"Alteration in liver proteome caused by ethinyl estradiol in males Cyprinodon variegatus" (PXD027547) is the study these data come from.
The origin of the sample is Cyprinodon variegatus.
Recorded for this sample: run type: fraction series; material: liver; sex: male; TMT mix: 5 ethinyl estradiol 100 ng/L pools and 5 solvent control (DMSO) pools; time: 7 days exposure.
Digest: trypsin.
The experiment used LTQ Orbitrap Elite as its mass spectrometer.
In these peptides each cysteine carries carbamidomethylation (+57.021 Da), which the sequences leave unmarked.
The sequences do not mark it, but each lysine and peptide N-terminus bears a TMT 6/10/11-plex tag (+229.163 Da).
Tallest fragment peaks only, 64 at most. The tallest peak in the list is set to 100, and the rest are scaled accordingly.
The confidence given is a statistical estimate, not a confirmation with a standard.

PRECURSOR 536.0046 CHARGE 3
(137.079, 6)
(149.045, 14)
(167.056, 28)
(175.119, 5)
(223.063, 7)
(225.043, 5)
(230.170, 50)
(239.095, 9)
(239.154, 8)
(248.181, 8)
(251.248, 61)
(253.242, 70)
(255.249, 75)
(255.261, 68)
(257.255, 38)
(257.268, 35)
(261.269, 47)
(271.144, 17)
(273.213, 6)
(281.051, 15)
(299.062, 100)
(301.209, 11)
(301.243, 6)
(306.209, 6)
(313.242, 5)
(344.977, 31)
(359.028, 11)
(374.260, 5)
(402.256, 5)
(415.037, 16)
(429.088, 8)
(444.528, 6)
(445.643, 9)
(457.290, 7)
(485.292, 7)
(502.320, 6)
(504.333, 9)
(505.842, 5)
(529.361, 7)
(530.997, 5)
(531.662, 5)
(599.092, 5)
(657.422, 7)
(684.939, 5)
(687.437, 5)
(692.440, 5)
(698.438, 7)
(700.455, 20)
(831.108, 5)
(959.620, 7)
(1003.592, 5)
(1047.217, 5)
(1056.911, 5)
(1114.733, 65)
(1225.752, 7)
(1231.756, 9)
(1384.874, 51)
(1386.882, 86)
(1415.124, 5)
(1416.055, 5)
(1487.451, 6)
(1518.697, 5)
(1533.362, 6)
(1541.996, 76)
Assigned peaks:
504.333 y2
700.455 y4
529.361 y5++
301.209 b1
402.256 b2
1003.592 b5
485.292 b3-CH4SO
273.213 a1
374.260 a2
230.170 tag ion
Top candidate: ATM(+15.99)KPVQK, 0.90
Modifications: oxidation on M3
Formula: C63[13C]12H131N14[15N]3O18S
Share of listed intensity explained: 10%
Residues whose order the peaks leave open: Q7-K8